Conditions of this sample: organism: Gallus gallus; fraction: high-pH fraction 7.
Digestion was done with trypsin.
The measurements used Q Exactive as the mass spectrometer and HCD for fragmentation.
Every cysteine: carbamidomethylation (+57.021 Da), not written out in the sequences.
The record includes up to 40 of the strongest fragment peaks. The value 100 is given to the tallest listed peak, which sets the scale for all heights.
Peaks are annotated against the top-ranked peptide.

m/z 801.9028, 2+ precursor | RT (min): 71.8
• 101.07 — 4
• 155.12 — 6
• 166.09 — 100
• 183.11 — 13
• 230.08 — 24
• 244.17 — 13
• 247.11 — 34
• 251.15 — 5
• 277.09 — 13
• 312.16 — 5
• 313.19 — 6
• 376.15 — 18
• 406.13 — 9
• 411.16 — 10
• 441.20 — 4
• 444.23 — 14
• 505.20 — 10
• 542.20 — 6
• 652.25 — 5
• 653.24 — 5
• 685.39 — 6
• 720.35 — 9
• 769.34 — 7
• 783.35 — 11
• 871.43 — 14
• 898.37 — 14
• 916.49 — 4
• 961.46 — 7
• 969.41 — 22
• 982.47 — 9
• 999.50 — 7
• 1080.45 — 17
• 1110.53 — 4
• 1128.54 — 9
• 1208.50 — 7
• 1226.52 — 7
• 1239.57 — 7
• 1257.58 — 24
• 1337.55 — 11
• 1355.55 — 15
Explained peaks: 961.46 -> y8+ | 313.19 -> b3+ +IAQ | 101.07 -> Q immonium
Candidate sequences:
* IAQETVDETEIAQR (60%)
* HILESLDSEDGFIK (15%)